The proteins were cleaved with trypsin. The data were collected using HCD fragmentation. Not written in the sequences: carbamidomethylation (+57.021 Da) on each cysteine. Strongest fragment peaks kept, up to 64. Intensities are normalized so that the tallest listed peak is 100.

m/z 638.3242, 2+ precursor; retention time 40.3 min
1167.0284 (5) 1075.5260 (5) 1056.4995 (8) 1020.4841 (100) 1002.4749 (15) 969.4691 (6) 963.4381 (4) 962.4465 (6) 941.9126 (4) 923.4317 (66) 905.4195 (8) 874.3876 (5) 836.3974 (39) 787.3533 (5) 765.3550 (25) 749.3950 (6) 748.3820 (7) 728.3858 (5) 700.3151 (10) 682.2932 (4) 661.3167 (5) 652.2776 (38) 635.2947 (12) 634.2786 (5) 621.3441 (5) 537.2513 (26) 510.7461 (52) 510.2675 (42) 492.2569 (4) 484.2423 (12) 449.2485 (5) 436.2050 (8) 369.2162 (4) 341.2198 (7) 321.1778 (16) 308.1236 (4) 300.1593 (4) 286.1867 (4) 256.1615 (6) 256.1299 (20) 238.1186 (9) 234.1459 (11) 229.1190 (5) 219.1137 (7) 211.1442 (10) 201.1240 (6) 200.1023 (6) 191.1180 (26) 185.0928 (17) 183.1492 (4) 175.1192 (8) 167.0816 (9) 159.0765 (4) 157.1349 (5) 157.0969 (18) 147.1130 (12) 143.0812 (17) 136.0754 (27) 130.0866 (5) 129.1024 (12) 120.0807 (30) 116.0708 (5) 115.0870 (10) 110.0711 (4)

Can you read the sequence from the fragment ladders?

Precursor m/z = 638.3242, charge = 2+, neutral mass = 1274.634 Da.

y ions in order from the C-terminus, measured from water plus a proton (19.018):
y1 147.1130: +128.0952 = K
y2 234.1459: +87.0329 = S
y3 321.1778: +87.0319 = S
y4 436.2050: +115.0272 = possibly D
y5 537.2513: +101.0463 = T
y6 652.2776: +115.0263 = D
y7 765.3550: +113.0774 = L/I
y8 836.3974: +71.0424 = A
y9 923.4317: +87.0343 = S
y10 1020.4841: +97.0524 = P
From: last y ion; to: whole peptide (MH+); difference: 255.16 = a mass that would fit R + V

The b series goes from the N-terminus, and its starting value is a proton (1.007):
b2 143.0812: +142.0739 = possibly A + A
b3 256.1615: +113.0803 = L/I

Putting the steps together: [142.0739]LPSALDT[115.0272]SSK. This is not a full sequence. I and L are not distinguished.

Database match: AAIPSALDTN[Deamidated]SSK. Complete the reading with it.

The gap of 142.0739 is AA, calculated 142.074.
The gap of 115.0272 is N[Deamidated], calculated 115.027.
Peptide mass: 1274.635 Da (calculated).

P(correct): 99%
Peak annotations: 147.1130: y1+ | 234.1459: y2+ | 321.1778: y3+ | 436.2050: y4+ | 537.2513: y5+ | 652.2776: y6+ | 765.3550: y7+ | 836.3974: y8+ | 923.4317: y9+ | 1020.4841: y10+ | 510.7461: y10++ | 143.0812: b2+ | 256.1615: b3+ | 129.1024: y1-H2O+ | 130.0866: y1-NH3+ | 905.4195: y9-H2O+ | 1002.4749: y10-H2O+ | 115.0870: a2+ | 157.0969: int. PS-CO | 159.0765: int. SA | 167.0816: int. PS-H2O | 183.1492: int. IP-CO | 185.0928: int. PS | 201.1240: int. LD-CO | 211.1442: int. IP | 229.1190: int. LD | 238.1186: int. PSA-H2O | 256.1299: int. PSA | 369.2162: int. AIPS | 484.2423: int. PSALD